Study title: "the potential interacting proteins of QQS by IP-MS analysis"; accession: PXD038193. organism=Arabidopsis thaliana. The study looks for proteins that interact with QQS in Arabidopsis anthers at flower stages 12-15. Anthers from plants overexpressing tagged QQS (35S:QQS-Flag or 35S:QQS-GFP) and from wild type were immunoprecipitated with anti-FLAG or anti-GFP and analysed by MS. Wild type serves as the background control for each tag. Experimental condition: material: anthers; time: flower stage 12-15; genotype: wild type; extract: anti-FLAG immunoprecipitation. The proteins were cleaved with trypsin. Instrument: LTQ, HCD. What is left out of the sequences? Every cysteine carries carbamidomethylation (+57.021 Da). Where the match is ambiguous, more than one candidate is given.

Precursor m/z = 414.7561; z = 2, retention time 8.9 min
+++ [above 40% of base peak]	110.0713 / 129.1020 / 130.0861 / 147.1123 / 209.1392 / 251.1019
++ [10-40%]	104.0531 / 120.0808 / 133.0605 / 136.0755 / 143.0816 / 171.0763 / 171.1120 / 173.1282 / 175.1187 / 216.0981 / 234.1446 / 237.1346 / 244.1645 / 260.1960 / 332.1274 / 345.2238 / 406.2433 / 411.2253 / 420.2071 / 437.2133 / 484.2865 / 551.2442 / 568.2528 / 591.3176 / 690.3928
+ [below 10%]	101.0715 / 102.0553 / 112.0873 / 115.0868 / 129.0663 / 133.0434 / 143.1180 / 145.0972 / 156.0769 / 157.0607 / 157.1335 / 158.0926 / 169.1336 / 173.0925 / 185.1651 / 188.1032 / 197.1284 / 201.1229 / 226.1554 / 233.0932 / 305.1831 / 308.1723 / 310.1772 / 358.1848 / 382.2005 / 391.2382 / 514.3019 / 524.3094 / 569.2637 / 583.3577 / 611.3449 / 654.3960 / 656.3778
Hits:
1. RVIDVAR, probability 75%
2. anything else, probability 25%
Observed mass: 827.498 Da
Peak labels: 112.0873 (imm R-NH3), 158.0926 (y1-NH3+), 175.1187 (y1+), 345.2238 (y3+), 406.2433 (parent-NH3++), 484.2865 (b4+), 583.3577 (b5+), 654.3960 (b6+)
Likely co-fragmented peptide: HVAEMLK [z=2] - 147.1123 (y1+), 237.1346 (b2+), 260.1960 (y2+), 308.1723 (b3+), 391.2382 (y3+), 437.2133 (b4+), 568.2528 (b5+), 591.3176 (y5+)